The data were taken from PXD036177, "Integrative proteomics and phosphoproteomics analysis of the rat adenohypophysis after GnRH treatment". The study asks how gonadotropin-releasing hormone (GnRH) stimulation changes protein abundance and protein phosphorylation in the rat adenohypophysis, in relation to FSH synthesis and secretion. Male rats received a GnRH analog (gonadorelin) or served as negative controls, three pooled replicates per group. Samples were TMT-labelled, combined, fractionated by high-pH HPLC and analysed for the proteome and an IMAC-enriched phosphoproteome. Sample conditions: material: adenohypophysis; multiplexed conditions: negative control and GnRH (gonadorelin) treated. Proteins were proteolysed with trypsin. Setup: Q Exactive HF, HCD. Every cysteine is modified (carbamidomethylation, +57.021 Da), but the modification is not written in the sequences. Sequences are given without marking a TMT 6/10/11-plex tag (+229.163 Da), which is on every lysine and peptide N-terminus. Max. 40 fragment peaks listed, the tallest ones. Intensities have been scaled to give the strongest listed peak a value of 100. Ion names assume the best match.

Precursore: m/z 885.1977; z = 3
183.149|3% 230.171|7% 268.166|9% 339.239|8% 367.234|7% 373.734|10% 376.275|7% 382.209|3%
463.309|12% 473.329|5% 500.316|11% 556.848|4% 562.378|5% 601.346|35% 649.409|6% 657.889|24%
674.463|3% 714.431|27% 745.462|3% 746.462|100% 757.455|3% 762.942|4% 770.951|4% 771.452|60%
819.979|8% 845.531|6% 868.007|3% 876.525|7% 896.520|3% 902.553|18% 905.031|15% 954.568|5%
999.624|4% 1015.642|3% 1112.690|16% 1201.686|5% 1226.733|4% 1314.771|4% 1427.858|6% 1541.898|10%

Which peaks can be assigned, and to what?
230.171 tag ion; 268.166 internal-PLG; 367.234 internal-PLGV; 373.734 y5++; 376.275 y1; 382.209 internal-NPLG; 463.309 y2; 500.316 b5++; 556.848 y9++; 562.378 y3; 601.346 b7++; 649.409 y4; 657.889 b8++; 674.463 b2; 714.431 b9++; 746.462 y5; 762.942 b10-NH3++; 771.452 b10++; 819.979 b11++; 845.531 y6; 868.007 b12-NH3++; 876.525 b12++; 896.520 b13-NH3++; 902.553 y7; 905.031 b13++; 954.568 b14++; 999.624 b5; 1015.642 y8; 1112.690 y9; 1201.686 b7; 1226.733 y10; 1314.771 b8; 1427.858 b9; 1541.898 b10

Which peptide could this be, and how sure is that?
SKPLDSDILNPLGVPSVSK, very high